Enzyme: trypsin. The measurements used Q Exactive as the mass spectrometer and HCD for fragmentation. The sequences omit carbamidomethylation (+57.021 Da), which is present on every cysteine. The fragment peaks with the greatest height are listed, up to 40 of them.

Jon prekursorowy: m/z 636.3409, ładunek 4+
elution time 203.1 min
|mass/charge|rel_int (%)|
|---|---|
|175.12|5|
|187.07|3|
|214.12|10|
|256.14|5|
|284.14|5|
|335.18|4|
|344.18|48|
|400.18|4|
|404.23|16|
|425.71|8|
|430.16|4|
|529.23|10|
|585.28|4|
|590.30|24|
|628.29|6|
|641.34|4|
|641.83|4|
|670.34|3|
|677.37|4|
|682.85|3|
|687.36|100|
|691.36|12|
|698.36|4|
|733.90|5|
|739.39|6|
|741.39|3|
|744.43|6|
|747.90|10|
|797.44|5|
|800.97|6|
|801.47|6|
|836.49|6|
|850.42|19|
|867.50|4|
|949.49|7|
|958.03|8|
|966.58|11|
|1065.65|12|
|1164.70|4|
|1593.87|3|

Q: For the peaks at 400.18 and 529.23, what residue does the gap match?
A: The gap equals 129.05 and corresponds to glutamate (E), which has a residue mass of 129.04.

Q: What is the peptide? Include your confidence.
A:
#1 VNADEVGGEALGRLLVVYPWTQR: 99%

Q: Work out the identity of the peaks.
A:
y(1) 175.12
y(3) 404.23
y(4) 590.30
y(5) 687.36
y(5)++ 344.18
y(6) 850.42
y(6)++ 425.71
y(7) 949.49
y(12)++ 744.43
y(13)++ 800.97
y(14)++ 836.49
y(17)++ 958.03
b(2) 214.12
b(4) 400.18
b(5) 529.23
b(6) 628.29
b(14)++ 691.36
b(15)++ 747.90
b(16) 1593.87
b(16)++ 797.44
y(5)-NH3 670.34
y(5)-H2O++ 335.18
b(14)-NH3++ 682.85
b(15)-NH3++ 739.39
int. AD 187.07
int. PW-CO 256.14
int. PW 284.14
int. NADE 430.16
y(13)++ isotope 801.47

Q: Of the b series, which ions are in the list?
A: b2, b4, b5, b6, b14, b15 and b16.

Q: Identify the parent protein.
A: Beta-globin (Hbb-bs, A8DUK4), residues 19 to 41; the same sequence is also encoded elsewhere (other genes: 1).

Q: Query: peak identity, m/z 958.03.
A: The m/z 958.03 peak is y(17)++, meaning the last 17 residues (GGEALGRLLVVYPWTQR), charge 2+.